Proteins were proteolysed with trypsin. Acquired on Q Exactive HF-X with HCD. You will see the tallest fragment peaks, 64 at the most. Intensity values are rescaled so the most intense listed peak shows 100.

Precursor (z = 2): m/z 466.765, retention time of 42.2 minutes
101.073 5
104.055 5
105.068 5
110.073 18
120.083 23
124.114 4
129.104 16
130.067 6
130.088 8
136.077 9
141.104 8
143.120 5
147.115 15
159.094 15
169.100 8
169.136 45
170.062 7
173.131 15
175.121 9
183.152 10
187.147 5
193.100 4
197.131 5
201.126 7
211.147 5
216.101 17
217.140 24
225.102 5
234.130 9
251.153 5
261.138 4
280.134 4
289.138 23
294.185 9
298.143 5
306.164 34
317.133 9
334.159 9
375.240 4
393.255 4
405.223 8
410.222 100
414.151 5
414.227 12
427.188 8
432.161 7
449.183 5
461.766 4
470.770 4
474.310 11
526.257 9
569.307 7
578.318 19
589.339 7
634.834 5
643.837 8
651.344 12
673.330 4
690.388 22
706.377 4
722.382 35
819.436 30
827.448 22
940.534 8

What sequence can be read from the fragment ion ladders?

The precursor, m/z 466.765 with charge state 2+, has neutral mass 931.515 Da.

In the y series, reading runs from the C-terminus and begins at water plus a proton (19.018):
y1 147.115: +128.097 = K
y2 294.185: +147.070 = F
y3 393.255: +99.070 = V
y5 651.344: +258.089 = maybe E + E
y6 722.382: +71.038 = A
y7 819.436: +97.054 = P
Subtract the last y ion from the whole peptide (MH+): 113.09 = L/I

From these steps alone: LPA[258.089]VFK. Leu and Ile weigh the same, so both are written L.

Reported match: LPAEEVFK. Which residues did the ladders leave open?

- EE: calculated 258.085, observed 258.089
Peptide mass: 931.501 Da (calculated).

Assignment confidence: 99%
Annotation:
120.08 immonium F
129.10 y1-H2O
130.09 y1-NH3
147.12 y1
183.15 a2
211.15 b2
280.13 internal-PAE-H2O
294.19 y2
298.14 internal-PAE
393.26 y3
410.22 y7 2+
427.19 internal-PAEE
526.26 internal-PAEEV
651.34 y5
673.33 internal-PAEEVF
722.38 y6
819.44 y7
Further peaks fit a co-eluting peptide: LMSQLHTDVSLR [z=3] - y1 175.12, y3 375.24, y4 474.31, y5 589.34, y6 690.39, y7 827.45, y8 940.53